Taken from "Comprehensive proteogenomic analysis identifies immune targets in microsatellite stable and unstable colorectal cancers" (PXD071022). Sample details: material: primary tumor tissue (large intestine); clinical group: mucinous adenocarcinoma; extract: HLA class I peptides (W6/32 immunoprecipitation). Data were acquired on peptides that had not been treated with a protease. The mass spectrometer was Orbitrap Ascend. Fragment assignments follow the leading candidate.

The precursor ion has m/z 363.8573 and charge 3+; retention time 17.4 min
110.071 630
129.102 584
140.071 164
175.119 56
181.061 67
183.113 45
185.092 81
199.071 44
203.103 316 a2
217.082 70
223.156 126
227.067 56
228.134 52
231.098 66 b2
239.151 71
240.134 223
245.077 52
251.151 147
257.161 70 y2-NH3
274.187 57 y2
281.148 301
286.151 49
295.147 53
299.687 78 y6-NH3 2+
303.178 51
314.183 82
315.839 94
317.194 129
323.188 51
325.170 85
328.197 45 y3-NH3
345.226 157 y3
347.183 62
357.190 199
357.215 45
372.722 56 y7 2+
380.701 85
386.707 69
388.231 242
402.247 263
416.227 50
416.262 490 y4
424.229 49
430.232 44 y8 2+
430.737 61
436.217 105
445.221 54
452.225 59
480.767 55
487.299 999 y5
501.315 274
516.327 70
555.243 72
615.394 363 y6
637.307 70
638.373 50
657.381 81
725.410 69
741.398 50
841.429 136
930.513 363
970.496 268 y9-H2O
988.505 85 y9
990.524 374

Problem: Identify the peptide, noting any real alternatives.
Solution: TEDEKAAARV
Chance of being right: 0.99
Could also be: none

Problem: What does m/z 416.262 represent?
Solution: m/z 416.262 represents y4, namely the last 4 residues (AARV), charge 1+.